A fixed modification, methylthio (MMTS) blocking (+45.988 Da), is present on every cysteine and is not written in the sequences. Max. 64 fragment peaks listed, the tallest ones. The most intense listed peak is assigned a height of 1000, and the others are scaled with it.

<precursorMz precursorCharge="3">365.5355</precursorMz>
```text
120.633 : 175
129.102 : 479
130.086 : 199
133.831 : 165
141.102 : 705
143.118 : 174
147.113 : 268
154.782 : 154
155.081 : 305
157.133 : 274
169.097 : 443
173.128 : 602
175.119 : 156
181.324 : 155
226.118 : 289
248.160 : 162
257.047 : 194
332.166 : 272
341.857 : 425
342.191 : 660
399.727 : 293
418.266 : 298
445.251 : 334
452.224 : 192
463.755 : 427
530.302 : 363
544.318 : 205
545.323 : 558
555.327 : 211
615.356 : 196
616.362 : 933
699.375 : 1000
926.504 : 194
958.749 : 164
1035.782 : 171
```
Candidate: APGAVGSHGLTK (99%)
Chemical formula: C47H79N15O15; Mass error: -3.0 ppm; Neutral mass: 1093.585 Da; Order not fixed by the main ion series: G6-S7, G9-L10
Peak annotations: 699.375 -> y7, 141.102 -> a2, 129.102 -> y1-H2O, 169.097 -> b2, 463.755 -> y10²⁺, 341.857 -> y11³⁺, 418.266 -> y4, 399.727 -> y8²⁺, 226.118 -> b3, 147.113 -> y1, 555.327 -> y5, 130.086 -> y1-NH3, 926.504 -> y10, 248.160 -> y2

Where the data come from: Species of origin: Marchantia polymorpha. Digestion enzyme: trypsin. Recorded with HCD fragmentation (instrument: Orbitrap Exploris 480).